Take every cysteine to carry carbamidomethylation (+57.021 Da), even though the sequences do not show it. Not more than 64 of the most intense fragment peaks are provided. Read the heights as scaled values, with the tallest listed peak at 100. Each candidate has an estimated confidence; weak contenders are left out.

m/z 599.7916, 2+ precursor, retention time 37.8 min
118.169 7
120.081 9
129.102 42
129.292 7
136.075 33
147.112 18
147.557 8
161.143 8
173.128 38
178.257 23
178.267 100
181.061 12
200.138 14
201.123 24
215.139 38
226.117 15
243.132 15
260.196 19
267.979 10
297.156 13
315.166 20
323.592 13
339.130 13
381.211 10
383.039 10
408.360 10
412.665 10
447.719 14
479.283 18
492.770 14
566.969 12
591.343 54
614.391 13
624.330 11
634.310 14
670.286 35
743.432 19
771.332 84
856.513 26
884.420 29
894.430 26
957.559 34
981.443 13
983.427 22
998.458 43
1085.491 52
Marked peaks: none
Suggested sequence: unassigned
Neutral mass: 1197.569 Da

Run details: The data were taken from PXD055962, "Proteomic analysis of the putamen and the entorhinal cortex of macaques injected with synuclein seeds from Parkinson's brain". Baboons were injected in the striatum with small or large alpha-synuclein proteopathic seeds purified from Parkinson's disease brains to study prion-like spreading in primates. Proteomics of the putamen (local) and entorhinal cortex (distant) was performed to assess temporal and spatial responses to seed injection. Recorded for this sample: organism: Papio (baboon). For digestion, trypsin was used. MS instrument: Orbitrap Fusion Lumos | fragmentation: HCD.